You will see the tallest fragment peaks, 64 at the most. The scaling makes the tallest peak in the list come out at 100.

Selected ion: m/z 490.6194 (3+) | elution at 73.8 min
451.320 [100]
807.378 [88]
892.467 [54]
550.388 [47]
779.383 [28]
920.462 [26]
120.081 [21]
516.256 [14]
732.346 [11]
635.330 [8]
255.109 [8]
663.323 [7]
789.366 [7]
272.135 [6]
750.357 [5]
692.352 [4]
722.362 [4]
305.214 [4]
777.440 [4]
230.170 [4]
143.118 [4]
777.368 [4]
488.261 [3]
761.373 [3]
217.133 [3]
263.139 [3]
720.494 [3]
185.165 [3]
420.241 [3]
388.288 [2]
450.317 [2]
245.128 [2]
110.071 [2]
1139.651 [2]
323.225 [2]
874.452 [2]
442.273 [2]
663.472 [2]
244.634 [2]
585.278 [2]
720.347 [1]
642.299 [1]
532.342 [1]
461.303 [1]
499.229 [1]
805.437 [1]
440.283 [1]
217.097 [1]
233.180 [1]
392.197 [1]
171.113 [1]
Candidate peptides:
#1 DRPFFSGLVK[TMTpro] (confidence 99%)
Mods: a TMTpro tag on K10 | Chemical formula: C63[13C]7H109N15[15N]2O17 | Theoretical neutral mass: 1468.8363 Da | Error: +0.1 ppm | Cleavages seen: 7 of 9 | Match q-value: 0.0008 | From protein: Nucleoside diphosphate kinase A (Nme1, Q05982) | Residues: 57-66 | Organism: Rattus norvegicus | Precursor neutral mass: 1468.836 Da | Order taken from the database: D1-R2, P3-F4
Peak labels: 120.081 is immonium F, 143.118 is internal GL-CO, 171.113 is internal GL, 217.133 is internal PF-CO, 245.128 is internal PF, 255.109 is b2-NH3, 272.135 is b2, 305.214 is intact tag, 392.197 is internal PFF, 451.320 is y1, 488.261 is a4, 499.229 is b4-NH3, 516.256 is b4, 550.388 is y2, 635.330 is a5, 663.323 is b5, 663.472 is y3, 720.494 is y4, 722.362 is a6, 732.346 is b6-H2O, 750.357 is b6, 779.383 is a7, 789.366 is b7-H2O, 807.378 is b7, 892.467 is a8, 920.462 is b8

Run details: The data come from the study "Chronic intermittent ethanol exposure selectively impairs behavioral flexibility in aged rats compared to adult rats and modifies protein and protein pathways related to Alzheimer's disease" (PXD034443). The sample was obtained from Rattus norvegicus. The sample: material: hippocampus; time: young adult (8 weeks old at start); tmt mix: ethanol gavage and water gavage rats; fraction: 9. enzyme=trypsin. MS instrument: Q Exactive HF.